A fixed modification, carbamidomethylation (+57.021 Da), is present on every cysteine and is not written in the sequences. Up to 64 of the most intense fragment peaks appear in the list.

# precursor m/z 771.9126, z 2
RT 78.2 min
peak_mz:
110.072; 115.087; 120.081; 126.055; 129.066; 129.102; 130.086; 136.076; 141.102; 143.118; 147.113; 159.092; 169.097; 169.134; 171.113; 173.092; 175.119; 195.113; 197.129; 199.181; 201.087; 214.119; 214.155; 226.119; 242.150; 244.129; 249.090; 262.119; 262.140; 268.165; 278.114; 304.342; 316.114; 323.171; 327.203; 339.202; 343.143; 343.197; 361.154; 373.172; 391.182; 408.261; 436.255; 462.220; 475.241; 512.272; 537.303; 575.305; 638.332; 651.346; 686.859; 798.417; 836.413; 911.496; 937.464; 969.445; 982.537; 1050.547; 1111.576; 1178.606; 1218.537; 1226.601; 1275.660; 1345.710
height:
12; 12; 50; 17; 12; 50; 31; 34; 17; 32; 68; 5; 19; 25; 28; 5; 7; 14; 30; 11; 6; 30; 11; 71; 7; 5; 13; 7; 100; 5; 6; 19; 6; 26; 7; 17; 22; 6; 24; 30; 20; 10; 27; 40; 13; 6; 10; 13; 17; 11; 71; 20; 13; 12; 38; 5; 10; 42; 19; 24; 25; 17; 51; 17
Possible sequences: {"VAPPQITNFLAEDK": "99%"}
PTMs: none
Molecular formula: C70H111N17O22
Mass error: +1.1 ppm
Matched intensity: 69%
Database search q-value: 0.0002
Labelled peaks: 147.113: y1 +K, 262.140: y2 +D, 391.182: y3 +E, 462.220: y4 +A, 575.305: y5 +L, 836.413: y7 +NF, 937.464: y8 +T, 1050.547: y9 +I, 1178.606: y10 +Q, 1275.660: y11 +P, 638.332: y11(2+), 686.859: y12(2+) +P, 171.113: b2 +VA, 268.165: b3 +P, 129.102: y1-18, 130.086: y1-17, 244.129: y2-18, 373.172: y3-18, 143.118: a2, 141.102: internal AP-28, 169.097: internal AP, 173.092: internal AE-28, 195.113: internal PP, 201.087: internal AE, 214.155: internal QI-28, 226.119: internal PQ, 242.150: internal QI, 262.119: internal NF, 316.114: internal AED, 323.171: internal PPQ, 339.202: internal PQI, 343.197: internal QIT, 436.255: internal PPQI, 537.303: internal PPQIT, 651.346: internal PPQITN, 120.081: Imm-F

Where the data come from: Enzyme: trypsin. Recorded on Q Exactive.